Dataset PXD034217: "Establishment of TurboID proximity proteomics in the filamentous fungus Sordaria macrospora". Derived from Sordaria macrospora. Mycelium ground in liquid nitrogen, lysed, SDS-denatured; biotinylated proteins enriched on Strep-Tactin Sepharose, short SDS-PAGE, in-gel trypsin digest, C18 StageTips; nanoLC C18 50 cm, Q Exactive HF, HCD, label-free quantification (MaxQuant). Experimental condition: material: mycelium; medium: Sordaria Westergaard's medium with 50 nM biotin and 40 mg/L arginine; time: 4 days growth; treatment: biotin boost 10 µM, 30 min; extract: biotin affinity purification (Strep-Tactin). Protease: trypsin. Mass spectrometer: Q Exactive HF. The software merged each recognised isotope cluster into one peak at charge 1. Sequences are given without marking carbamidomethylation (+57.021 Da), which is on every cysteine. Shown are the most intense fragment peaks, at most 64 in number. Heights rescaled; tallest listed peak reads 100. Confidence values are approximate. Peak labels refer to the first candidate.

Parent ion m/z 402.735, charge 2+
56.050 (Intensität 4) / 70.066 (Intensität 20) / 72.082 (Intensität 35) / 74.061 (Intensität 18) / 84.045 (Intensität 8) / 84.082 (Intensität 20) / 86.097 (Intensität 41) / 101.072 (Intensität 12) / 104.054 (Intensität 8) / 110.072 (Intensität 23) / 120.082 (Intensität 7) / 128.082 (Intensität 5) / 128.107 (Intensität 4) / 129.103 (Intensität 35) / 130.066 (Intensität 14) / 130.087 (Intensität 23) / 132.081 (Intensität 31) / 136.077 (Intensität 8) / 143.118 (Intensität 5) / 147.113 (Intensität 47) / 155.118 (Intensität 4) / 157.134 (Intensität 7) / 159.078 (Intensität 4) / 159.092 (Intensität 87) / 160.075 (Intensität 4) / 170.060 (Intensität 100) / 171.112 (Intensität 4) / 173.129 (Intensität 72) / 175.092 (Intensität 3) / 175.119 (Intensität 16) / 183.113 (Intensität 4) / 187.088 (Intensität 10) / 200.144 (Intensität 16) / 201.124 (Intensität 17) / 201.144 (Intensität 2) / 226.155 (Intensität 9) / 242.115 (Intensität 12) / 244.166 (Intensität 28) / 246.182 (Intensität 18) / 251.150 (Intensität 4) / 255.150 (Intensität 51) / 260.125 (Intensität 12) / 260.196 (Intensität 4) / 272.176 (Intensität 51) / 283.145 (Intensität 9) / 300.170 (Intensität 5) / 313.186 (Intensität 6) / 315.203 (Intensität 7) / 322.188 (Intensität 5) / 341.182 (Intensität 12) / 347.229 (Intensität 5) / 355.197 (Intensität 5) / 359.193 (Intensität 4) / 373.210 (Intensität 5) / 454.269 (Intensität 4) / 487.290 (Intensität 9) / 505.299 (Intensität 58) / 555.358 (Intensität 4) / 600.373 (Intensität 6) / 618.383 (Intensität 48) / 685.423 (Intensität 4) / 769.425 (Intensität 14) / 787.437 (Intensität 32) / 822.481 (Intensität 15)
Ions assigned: 147.113 (y1 +K), 246.182 (y2 +V), 347.229 (y3 +T), 505.299 (y5 +TG), 618.383 (y6 +L), 300.170 (b2 +WL), 129.103 (y1-H2O), 130.087 (y1-NH3), 487.290 (y5-H2O), 600.373 (y6-H2O), 272.176 (a2), 242.115 (internal TGT-H2O), 260.125 (internal TGT), 359.193 (internal TGTV), 373.210 (internal LTGT), 72.082 (V immonium), 74.061 (T immonium), 84.082 (K-NH3 immonium), 86.097 (L/I immonium), 159.092 (W immonium)
Candidate: WLTGTVK
Match confidence: 98%
Modified residues: none | Explained intensity: 46% | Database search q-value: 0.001 | Measured neutral mass: 803.455 Da | Stretches of unproven order: T3-G4